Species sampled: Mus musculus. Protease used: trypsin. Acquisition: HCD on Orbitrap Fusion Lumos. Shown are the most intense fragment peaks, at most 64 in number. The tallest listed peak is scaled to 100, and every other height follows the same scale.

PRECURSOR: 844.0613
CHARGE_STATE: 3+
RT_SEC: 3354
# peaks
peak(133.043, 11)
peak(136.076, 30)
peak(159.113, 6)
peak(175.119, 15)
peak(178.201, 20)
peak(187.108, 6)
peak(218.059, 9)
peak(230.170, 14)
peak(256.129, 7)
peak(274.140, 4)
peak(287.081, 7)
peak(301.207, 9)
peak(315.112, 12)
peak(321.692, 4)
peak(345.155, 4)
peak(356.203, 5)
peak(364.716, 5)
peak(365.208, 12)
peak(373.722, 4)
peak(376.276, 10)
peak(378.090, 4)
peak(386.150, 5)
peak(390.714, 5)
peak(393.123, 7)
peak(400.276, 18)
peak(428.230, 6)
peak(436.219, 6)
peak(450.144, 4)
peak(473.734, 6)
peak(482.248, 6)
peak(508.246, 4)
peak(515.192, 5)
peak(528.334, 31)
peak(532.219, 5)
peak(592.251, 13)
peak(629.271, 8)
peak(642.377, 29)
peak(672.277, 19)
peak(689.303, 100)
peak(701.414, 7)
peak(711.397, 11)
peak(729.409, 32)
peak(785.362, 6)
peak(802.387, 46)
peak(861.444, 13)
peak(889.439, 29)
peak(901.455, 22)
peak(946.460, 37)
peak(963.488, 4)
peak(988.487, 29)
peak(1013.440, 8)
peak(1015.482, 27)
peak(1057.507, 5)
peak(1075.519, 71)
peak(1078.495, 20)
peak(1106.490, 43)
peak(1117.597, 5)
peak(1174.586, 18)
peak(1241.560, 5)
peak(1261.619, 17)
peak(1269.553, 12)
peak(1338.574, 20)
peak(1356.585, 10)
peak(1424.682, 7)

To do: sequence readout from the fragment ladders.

Precursor m/z 844.0613, charge 3+, neutral mass 2529.162 Da.

With water plus a proton (19.018) as the starting point, the y ladder from the C-terminus reads:
y1 175.119: +156.101 = R
y(n) 592.251: +417.132 = a gap that this step does not resolve
y(n) 689.303: +97.052 = P
y(n) 802.387: +113.084 = L/I
y(n) 901.455: +99.068 = V
y(n) 988.487: +87.032 = S
y(n) 1075.519: +87.032 = S
y(n) 1174.586: +99.067 = V
y(n) 1261.619: +87.033 = S
y(n) 1424.682: +163.063 = Y
Taking the last y ion from MH+ leaves 1105.49 = a gap that this step does not resolve

b-ion ladder, read starting at the N-terminus, from a single proton (1.007):
b1 301.207: +300.200 = A with the terminal +229.16
b2 400.276: +99.069 = V
b3 528.334: +128.058 = Q
b4 642.377: +114.043 = N
b5 729.409: +87.032 = S
b6 889.439: +160.030 = C(+57.02)
b7 946.460: +57.021 = G
b8 1106.490: +160.030 = C(+57.02)
b9 1269.553: +163.063 = Y
b10 1356.585: +87.032 = S

Reading, N- to C-terminus: [+229.1629]-AVQNSC[+57.0215]GC[+57.0215]YSVSSVLP[gap 417.132]R (unresolved stretches are given as masses). Mass does not tell L from I, so L stands for either.

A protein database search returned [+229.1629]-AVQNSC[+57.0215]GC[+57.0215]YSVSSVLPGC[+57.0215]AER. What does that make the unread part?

Gap 417.132 -> GC[+57.0215]AE (417.132)
Total: 2529.161 Da calculated, 2529.162 Da from the precursor.

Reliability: almost certain
Assignments: 689.303 = y6+, 1075.519 = y10+, 802.387 = y7+, 1106.490 = b8+, 946.460 = b7+, 729.409 = b5+, 528.334 = b3+, 136.076 = Imm-Y, 889.439 = b6+, 988.487 = y9+, 642.377 = b4+, 901.455 = y8+, 1338.574 = b10-H2O+, 1078.495 = a8+, 672.277 = y6-NH3+, 400.276 = b2+, 1174.586 = y11+, 1261.619 = y12+, 175.119 = y1+, 230.170 = whole tag, 861.444 = a6+, 592.251 = y5+, 1269.553 = b9+, 315.112 = PGC[+57.0215] internal, 133.043 = Imm-C(cam), 711.397 = b5-H2O+, 1356.585 = b10+, 218.059 = C[+57.0215]G internal, 301.207 = b1+, 256.129 = SVS-H2O internal, 701.414 = a5+, 1424.682 = y13+, 159.113 = SV-CO internal, 187.108 = SV internal, 785.362 = y7-NH3+, 515.192 = PGC[+57.0215]AE internal, 1241.560 = a9+, 386.150 = PGC[+57.0215]A internal, 1057.507 = y10-H2O+, 345.155 = y6++, 274.140 = SVS internal, 378.090 = C[+57.0215]GC[+57.0215] internal